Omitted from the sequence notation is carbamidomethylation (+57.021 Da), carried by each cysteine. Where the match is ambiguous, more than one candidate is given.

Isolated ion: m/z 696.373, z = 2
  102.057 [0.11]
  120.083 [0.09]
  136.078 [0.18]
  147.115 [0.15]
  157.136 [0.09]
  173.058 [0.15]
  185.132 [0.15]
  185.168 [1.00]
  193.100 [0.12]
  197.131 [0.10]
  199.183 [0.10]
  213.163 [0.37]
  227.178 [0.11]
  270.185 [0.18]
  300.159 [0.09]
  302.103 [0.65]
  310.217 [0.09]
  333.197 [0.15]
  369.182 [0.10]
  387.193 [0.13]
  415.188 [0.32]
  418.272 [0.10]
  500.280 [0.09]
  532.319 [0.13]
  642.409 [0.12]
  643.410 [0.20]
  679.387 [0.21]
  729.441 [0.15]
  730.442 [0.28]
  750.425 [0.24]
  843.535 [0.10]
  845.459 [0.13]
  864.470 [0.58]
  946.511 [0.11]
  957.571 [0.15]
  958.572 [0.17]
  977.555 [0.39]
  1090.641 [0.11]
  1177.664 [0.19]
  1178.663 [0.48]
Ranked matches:
#1 N[Deamidated]GELLNAFNTGLK - 98%
Modified residues: deamidation on N1
Calculated mass: 1390.7092 Da
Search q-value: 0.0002
Labelled peaks:
| m/z | ion |
|---|---|
| 302.103 | b3 |
| 864.470 | y8 |
| 977.555 | y9 |
| 415.188 | b4 |
| 750.425 | y7 |
| 679.387 | y6 |
| 147.115 | y1 |
| 173.058 | b2 |
| 532.319 | y5 |
| 387.193 | a4 |
| 1090.641 | y10 |
| 102.057 | Imm-E |
| 418.272 | y4 |
| 120.083 | Imm-F |
| 300.159 | internal GEL |

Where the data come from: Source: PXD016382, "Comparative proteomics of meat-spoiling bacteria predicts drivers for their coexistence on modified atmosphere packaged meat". The sample: material: bacterial cells; medium: meat simulation medium; time: exponential growth phase. Digestion was done with trypsin. Data were collected with HCD fragmentation on Q Exactive HF-X.